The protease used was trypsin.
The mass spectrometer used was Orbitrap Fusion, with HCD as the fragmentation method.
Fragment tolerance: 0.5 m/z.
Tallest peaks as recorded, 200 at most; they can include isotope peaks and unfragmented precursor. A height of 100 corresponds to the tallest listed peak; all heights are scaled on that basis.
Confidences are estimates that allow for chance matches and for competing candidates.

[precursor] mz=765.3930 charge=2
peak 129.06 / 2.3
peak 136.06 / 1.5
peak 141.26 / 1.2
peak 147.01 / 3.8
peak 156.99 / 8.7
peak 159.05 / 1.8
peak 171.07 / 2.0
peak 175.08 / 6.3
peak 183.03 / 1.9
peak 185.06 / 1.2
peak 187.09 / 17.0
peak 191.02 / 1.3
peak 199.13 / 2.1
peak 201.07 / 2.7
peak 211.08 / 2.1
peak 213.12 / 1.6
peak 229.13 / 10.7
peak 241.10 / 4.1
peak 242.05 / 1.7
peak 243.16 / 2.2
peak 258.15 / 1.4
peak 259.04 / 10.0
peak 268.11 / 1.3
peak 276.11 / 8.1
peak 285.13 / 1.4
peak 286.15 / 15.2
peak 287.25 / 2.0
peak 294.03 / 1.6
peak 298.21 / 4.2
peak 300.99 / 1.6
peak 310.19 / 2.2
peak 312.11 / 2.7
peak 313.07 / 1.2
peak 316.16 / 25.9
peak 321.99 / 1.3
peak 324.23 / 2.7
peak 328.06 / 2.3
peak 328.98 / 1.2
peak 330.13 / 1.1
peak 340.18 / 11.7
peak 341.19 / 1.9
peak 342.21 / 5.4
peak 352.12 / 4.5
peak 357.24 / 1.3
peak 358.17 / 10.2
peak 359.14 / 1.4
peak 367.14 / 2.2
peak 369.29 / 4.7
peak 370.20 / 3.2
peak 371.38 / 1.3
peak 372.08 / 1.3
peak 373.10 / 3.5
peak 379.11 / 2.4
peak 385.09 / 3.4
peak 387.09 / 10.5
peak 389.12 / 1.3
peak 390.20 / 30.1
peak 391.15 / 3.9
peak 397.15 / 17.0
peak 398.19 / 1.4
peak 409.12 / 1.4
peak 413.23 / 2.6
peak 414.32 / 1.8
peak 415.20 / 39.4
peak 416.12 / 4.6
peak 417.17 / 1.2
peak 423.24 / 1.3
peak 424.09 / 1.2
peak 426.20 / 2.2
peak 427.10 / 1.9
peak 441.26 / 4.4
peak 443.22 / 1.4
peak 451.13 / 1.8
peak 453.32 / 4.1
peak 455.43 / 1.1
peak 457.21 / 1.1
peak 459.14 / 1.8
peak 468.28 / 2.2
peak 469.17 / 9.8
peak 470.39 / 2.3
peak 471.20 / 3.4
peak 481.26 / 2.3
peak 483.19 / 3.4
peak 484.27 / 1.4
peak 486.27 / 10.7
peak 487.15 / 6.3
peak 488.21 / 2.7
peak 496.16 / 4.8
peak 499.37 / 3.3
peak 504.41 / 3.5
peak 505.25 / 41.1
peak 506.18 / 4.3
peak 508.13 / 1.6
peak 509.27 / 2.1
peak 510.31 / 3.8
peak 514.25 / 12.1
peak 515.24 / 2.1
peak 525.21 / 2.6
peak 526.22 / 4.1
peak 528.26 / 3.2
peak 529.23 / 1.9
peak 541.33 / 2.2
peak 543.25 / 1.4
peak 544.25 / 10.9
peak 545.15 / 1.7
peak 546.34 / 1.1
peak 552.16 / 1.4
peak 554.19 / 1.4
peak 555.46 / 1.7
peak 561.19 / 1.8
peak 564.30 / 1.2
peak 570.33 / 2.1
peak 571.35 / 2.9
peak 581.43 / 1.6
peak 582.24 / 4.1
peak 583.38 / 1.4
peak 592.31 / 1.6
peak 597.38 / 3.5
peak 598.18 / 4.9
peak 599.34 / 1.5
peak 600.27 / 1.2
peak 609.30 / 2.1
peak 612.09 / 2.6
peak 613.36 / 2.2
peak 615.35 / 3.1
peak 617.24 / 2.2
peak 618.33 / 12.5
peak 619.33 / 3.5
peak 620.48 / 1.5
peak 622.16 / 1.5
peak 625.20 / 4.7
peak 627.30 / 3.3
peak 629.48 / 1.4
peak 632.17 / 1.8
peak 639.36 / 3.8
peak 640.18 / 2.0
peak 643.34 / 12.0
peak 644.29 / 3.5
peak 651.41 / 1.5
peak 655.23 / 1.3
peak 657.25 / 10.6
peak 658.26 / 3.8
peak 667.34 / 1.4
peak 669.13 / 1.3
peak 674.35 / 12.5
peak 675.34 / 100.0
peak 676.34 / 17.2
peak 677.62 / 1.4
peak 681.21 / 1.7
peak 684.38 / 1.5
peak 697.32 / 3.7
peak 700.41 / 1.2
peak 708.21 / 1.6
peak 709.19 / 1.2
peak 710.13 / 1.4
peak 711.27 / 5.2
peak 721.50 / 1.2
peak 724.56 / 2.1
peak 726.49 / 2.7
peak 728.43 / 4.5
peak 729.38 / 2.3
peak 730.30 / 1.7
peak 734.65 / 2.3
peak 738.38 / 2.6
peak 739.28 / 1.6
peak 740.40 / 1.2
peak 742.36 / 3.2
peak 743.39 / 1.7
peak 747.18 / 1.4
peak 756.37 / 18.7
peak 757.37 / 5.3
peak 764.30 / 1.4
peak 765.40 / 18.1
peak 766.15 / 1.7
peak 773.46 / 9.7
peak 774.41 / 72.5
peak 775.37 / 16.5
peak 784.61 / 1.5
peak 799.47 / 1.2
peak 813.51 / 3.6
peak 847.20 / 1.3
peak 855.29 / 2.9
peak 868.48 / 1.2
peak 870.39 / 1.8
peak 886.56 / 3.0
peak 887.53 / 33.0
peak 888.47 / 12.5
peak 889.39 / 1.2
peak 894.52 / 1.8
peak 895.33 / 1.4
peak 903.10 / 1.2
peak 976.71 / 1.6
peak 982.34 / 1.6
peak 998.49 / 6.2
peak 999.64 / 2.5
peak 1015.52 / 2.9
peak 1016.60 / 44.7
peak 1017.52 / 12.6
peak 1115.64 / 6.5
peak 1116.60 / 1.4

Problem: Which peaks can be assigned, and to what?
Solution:
y1 +R 175.08
y2 +T 276.11
y4 +ND 505.25
y5 +I 618.33
y6 +G 675.34
y7 +V 774.41
y8 +I 887.53
y9 +E 1016.60
y10 +V 1115.64
b2 +VG 156.99
b3 +E 286.15
b4 +E 415.20
b5 +V 514.25
b6 +E 643.34
y6-H2O 657.25
y9-H2O 998.49
b4-H2O 397.15
b5-H2O 496.16
b6-H2O 625.20
b7-H2O 738.38
a2 129.06
a5 486.27
a6 615.35
a7 728.43
b4-H2O M+1 398.19
b4 M+1 416.12
y4 M+1 506.18
b5 M+1 515.24
y5 M+1 619.33
b6 M+1 644.29
y6 M+1 676.34
b7-H2O M+1 739.28
y7 M+1 775.37
y8 M+1 888.47
y9-H2O M+1 999.64
y9 M+1 1017.52
y10 M+1 1116.60

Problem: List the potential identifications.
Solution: VGEEVEIVGINDTR [0.99]

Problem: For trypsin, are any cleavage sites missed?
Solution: None.

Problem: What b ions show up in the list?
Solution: b2, b3, b4, b5 and b6.